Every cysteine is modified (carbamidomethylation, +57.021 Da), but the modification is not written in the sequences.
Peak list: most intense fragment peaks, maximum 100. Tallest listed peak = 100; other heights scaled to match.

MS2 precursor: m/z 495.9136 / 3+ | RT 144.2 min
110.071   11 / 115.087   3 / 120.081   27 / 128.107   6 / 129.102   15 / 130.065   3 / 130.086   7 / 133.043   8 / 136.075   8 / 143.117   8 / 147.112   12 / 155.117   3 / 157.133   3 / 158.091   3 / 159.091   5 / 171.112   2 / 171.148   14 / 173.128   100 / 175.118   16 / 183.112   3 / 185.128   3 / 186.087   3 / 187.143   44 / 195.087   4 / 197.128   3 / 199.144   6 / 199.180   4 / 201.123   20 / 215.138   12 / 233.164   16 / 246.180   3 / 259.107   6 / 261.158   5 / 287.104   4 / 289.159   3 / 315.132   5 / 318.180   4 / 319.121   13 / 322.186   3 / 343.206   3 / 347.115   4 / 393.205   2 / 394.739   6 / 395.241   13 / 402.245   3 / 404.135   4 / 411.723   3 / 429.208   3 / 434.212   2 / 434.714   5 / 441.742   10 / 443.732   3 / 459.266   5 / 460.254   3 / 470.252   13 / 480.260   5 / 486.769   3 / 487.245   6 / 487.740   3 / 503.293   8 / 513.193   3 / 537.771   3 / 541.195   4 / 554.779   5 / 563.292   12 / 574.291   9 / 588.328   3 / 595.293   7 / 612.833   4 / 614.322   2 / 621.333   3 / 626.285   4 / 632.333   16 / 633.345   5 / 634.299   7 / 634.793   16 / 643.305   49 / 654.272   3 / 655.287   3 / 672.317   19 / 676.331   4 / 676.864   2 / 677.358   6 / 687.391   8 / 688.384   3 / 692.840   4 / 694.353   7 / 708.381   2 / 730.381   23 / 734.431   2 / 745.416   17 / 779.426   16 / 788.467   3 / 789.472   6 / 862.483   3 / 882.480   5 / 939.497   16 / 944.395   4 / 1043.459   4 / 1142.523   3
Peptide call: TVCWGHLETLNR, high
Formula: C64H100N20O19S | Monoisotopic mass: 1484.7194 Da | Intensity explained: 53% | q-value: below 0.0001
Peak labels: 173.13 -> a(2), 643.31 -> y(10)^2, 187.14 -> internal-TL-CO, 201.12 -> b(2), 745.42 -> y(6), 939.50 -> y(8), 634.79 -> y(10)-NH3^2, 632.33 -> y(5), 175.12 -> y(1), 470.25 -> y(8)^2, 319.12 -> internal-CW-CO, 215.14 -> internal-TL, 563.29 -> y(9)^2, 110.07 -> immonium H, 441.74 -> y(7)^2, 503.29 -> y(4), 133.04 -> immonium C(cam), 634.30 -> y(10)-H2O^2, 882.48 -> y(7), 554.78 -> y(9)-NH3^2, 159.09 -> immonium W, 347.12 -> internal-CW, 541.20 -> internal-CWGH, 692.84 -> y(11)^2, 195.09 -> internal-GH, 404.14 -> internal-CWG, 197.13 -> internal-TL-H2O, 183.11 -> b(2)-H2O, 158.09 -> y(1)-NH3, 429.21 -> y(10)^3, 402.25 -> y(3), 289.16 -> y(2), 614.32 -> y(5)-H2O

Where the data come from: Sample details: organism: Synechococcus; treatment: cyanophage infection. Proteins were cut into peptides with trypsin. The mass spectrometer used was Q Exactive, with HCD as the fragmentation method.